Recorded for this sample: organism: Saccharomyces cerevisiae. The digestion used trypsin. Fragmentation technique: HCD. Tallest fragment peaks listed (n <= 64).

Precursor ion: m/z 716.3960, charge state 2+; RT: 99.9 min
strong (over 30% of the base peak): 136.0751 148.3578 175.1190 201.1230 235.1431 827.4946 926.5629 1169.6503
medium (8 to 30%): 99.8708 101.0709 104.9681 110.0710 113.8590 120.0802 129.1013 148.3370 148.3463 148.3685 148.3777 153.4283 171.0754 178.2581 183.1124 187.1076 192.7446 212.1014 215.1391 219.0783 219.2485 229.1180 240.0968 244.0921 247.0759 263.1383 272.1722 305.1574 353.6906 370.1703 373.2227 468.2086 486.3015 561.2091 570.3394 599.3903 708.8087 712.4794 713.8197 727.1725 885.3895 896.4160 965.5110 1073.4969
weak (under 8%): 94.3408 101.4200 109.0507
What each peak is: y1 +R at 175.1190; y2 +P at 272.1722; y3 +T at 373.2227; y4 +L at 486.3015; y5 +L at 599.3903; y6 +L at 712.4794; y7 +D at 827.4946; y8 +V at 926.5629; y10 +NE at 1169.6503; b2 +YV at 263.1383; a2 at 235.1431; immonium Y at 136.0751
Best candidate: YVNEVDLLLTPR - 99%
Modifications: none
Formula: C65H106N16O20
Matched intensity: 33%